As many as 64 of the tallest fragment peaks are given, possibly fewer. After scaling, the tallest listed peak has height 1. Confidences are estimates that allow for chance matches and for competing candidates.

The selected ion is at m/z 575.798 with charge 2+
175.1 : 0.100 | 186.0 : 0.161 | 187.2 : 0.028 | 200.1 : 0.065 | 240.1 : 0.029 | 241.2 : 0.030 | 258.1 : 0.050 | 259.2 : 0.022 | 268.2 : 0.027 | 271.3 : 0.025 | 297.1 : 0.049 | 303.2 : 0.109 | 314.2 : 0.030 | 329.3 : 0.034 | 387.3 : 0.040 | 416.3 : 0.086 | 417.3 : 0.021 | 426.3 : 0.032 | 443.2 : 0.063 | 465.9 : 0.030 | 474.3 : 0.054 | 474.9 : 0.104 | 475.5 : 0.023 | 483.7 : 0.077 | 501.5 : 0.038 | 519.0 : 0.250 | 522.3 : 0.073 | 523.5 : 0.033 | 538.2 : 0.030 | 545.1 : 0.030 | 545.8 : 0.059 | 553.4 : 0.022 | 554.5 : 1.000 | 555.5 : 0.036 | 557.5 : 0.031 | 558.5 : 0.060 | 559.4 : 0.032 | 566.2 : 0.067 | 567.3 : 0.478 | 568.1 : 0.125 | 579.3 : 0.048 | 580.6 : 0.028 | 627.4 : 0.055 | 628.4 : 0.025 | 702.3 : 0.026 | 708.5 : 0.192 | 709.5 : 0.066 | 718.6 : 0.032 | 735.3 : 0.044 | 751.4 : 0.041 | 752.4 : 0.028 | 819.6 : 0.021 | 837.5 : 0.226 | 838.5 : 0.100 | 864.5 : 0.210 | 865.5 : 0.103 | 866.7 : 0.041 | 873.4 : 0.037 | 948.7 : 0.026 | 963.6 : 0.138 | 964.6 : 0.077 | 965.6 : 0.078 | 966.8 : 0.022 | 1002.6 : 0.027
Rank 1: (+43.01)-AAQEEYIKR (confidence 80%) or anything else (confidence 20%)
Observed mass: 1149.581 Da
Fragment ions: 175.1 y_1, 186.0 b_2, 297.1 b_3-NH3, 303.2 y_2, 314.2 b_3, 416.3 y_3, 417.3 y_3 isotope, 426.3 b_4-NH3, 443.2 b_4, 519.0 y_8++, 567.3 precursor-H2O++, 579.3 y_4, 708.5 y_5, 709.5 y_5 isotope, 735.3 b_6, 837.5 y_6, 838.5 y_6 isotope, 965.6 y_7, 966.8 y_7 isotope

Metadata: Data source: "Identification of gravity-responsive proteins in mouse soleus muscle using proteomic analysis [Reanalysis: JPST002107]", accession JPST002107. This sample is of Mus musculus origin. Recorded for this sample: strain: C57BL/6J; material: soleus muscle; treatment: spaceflight. The digestion used trypsin. The mass spectrometer used for acquisition was LTQ Orbitrap Elite. Fragments were measured at unit resolution, so match them within 0.5 m/z.